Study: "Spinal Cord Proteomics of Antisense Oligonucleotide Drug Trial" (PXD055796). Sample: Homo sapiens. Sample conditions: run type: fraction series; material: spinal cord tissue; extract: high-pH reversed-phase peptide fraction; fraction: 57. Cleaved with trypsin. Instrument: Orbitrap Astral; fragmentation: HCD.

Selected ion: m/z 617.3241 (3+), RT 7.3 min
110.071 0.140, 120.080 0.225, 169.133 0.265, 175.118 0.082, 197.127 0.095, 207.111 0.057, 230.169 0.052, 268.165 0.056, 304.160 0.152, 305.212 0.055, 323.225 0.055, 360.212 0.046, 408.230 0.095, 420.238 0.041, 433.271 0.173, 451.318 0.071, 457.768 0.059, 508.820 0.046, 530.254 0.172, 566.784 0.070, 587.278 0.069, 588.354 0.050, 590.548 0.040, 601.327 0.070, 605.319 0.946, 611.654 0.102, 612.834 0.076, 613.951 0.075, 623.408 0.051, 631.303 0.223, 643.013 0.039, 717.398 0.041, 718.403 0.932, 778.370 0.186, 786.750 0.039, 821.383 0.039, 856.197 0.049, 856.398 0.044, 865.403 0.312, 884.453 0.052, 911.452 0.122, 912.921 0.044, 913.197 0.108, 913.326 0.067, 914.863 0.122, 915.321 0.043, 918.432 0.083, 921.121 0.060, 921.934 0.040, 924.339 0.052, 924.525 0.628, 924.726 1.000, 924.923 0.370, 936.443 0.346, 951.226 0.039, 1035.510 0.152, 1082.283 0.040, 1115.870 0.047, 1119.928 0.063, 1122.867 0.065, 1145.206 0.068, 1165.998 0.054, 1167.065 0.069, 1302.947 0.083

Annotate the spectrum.
120.080 imm(F), 169.133 int(PV-CO), 175.118 y1, 197.127 int(PV), 268.165 int(PVA), 304.160 y2, 305.212 cleaved tag, 433.271 b1, 530.254 y4, 566.784 y10(2+), 605.319 b3, 631.303 y5, 718.403 b4, 778.370 y6, 865.403 y7, 918.432 y8-H2O, 936.443 y8, 1035.510 y9

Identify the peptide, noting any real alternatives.
[TMTpro]-QGDLPVASFTPEER
Assignment confidence: firm, 99%

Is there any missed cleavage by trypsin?
The peptide contains none.

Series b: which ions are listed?
b1, b3 and b4.

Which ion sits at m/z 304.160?
Identity of m/z 304.160: y2 - the last 2 residues (ER), charge 1+.

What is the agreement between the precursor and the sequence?
A theoretical m/z of 617.3254 puts the error at -2.0 ppm.